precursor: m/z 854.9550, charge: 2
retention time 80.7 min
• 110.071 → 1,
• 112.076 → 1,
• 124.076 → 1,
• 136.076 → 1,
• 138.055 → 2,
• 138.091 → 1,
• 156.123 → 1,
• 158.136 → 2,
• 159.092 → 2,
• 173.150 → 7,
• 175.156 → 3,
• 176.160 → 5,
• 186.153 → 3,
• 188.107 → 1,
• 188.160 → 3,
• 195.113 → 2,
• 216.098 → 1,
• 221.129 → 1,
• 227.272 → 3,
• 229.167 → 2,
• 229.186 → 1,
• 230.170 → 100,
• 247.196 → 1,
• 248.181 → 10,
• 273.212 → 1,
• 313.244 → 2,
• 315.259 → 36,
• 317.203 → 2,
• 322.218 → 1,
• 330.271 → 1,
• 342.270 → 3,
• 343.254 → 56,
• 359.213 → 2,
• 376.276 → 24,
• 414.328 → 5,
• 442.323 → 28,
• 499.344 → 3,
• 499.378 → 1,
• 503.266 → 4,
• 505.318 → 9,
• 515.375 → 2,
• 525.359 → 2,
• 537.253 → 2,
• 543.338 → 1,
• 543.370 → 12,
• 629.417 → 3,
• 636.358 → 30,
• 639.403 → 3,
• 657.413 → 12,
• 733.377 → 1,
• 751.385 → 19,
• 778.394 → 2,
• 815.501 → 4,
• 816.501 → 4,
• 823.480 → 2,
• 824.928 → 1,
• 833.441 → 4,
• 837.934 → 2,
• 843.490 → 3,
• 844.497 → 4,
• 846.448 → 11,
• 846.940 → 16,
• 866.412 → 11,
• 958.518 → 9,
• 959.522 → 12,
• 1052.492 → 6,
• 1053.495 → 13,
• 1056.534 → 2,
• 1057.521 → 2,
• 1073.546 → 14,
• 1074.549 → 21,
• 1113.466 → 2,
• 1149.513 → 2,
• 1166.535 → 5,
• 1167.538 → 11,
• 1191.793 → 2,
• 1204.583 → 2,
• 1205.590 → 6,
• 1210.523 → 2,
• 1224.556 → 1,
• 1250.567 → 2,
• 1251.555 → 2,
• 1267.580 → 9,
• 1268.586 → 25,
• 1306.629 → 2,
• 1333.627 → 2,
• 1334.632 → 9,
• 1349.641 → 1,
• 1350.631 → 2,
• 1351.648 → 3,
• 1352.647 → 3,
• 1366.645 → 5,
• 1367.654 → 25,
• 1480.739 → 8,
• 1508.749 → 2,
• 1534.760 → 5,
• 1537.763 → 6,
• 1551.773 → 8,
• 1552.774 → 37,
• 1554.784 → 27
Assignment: (tmt)-IVTNWDDMEK(tmt)
Posterior probability: 99%
Modifications: a TMT 6/10/11-plex tag on the N-terminus and a TMT 6/10/11-plex tag on K10; Error: +2.7 ppm; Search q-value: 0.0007; Cleavage: one end was not made by the enzyme
Peak identities:
159.092 imm(W)
216.098 internal TN
230.170 whole tag
315.259 a1
343.254 b1
376.276 y1
414.328 a2
442.323 b2
505.318 y2
515.375 a3
525.359 b3-H2O
543.370 b3
629.417 a4
636.358 y3
639.403 b4-H2O
657.413 b4
733.377 y4-H2O
751.385 y4
815.501 a5
816.501 a5 13C
843.490 b5
866.412 y5
958.518 b6
1052.492 y6
1073.546 b7
1149.513 y7-NH3
1166.535 y7
1204.583 b8
1267.580 y8
1333.627 b9
1366.645 y9

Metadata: Species of origin: Homo sapiens. MHC-I peptide immunoprecipitation from melanoma cell lines treated with MEK inhibitors (binimetinib or trametinib), multiplexed quantitative LC-MS/MS on Orbitrap Q Exactive HF-X or Orbitrap Exploris 480. The sample: strain: SK-MEL-28; material: melanoma cells. Digestion was done with trypsin. Fragmentation by HCD; spectra measured on Orbitrap Exploris 480.